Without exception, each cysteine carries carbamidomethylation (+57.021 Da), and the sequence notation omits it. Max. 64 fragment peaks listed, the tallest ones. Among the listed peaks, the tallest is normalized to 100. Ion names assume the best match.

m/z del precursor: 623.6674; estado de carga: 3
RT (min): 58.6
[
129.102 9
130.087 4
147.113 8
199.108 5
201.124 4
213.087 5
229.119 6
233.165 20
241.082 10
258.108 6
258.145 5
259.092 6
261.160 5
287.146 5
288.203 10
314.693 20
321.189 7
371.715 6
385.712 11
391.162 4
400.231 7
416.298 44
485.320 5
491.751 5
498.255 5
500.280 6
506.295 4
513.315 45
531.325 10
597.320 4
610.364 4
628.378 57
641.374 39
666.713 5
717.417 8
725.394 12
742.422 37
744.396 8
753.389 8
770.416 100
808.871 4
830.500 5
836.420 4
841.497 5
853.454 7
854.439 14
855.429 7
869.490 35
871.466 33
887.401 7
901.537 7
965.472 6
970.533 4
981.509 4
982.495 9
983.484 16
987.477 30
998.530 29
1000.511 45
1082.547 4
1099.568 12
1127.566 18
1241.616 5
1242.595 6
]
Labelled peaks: 147.11 -> y(1) | 416.30 -> y(3) | 531.33 -> y(4) | 628.38 -> y(5) | 314.69 -> y(5)++ | 742.42 -> y(6) | 371.72 -> y(6)++ | 871.47 -> y(7) | 1000.51 -> y(8) | 1099.57 -> y(9) | 287.15 -> b(2) | 400.23 -> b(3) | 513.32 -> b(4) | 641.37 -> b(5) | 321.19 -> b(5)++ | 770.42 -> b(6) | 385.71 -> b(6)++ | 869.49 -> b(7) | 998.53 -> b(8) | 1127.57 -> b(9) | 1241.62 -> b(10) | 129.10 -> y(1)-H2O | 130.09 -> y(1)-NH3 | 610.36 -> y(5)-H2O | 725.39 -> y(6)-NH3 | 853.45 -> y(7)-H2O | 854.44 -> y(7)-NH3 | 982.50 -> y(8)-H2O | 983.48 -> y(8)-NH3 | 491.75 -> y(8)-H2O++ | 1082.55 -> y(9)-NH3 | 753.39 -> b(6)-NH3 | 981.51 -> b(8)-NH3 | 485.32 -> a(4) | 970.53 -> a(8) | 201.12 -> internal-EV-CO | 213.09 -> internal-PD | 229.12 -> internal-EV | 241.08 -> internal-EE-H2O | 258.11 -> internal-QE | 259.09 -> internal-EE
Best candidate: (carb)-SRIIQEVEENPDLRK
Match confidence: very strong
Theoretical neutral mass: 1867.9752 Da
Precursor mass error: +2.8 ppm
Intensity explained: 81%
Species: Homo sapiens
Measured neutral mass: 1867.980 Da

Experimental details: Organism of origin: Homo sapiens. Digest: trypsin. Peptide fragmentation: HCD.